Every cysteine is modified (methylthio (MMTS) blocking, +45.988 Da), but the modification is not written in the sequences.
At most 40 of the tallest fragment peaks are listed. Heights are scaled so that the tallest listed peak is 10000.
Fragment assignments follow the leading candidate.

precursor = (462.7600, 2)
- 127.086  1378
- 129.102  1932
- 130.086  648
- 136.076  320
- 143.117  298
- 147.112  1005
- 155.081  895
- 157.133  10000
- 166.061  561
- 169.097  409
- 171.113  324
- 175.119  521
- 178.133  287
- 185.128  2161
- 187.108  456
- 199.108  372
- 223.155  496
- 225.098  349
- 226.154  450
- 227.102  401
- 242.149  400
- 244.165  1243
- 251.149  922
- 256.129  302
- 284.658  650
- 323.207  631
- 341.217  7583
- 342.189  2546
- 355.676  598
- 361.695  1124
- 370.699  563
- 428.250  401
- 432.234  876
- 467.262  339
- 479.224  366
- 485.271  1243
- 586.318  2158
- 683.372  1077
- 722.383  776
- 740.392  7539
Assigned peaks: {"147.11": "y_1 +K", "244.17": "y_2 +P", "341.22": "y_3 +P", "428.25": "y_4 +S", "485.27": "y_5 +G", "586.32": "y_6 +T", "683.37": "y_7 +P", "342.19": "y_7++", "740.39": "y_8 +G", "370.70": "y_8++", "185.13": "b_2 +AI", "242.15": "b_3 +G", "129.10": "y_1-H2O", "130.09": "y_1-NH3", "226.15": "y_2-H2O", "323.21": "y_3-H2O", "467.26": "y_5-H2O", "284.66": "y_6-H2O++", "722.38": "y_8-H2O", "361.70": "y_8-H2O++", "157.13": "a_2", "127.09": "internal-GP-CO", "143.12": "internal-IG-CO", "155.08": "internal-GP", "171.11": "internal-IG", "199.11": "internal-PT", "256.13": "internal-GPT"}
Peptide candidates:
#1 AIGPTGSPPK | firm, 99%
Modified residues: none; Error: -2.4 ppm; Share of listed intensity explained: 88%; Bond coverage: 8 of 9; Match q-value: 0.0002; Species: Marchantia polymorpha; Neutral mass: 923.505 Da

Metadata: Taxonomy: Marchantia polymorpha. The digest was prepared with trypsin. The fragmentation method was HCD, and the measurements were made on Orbitrap Exploris 480.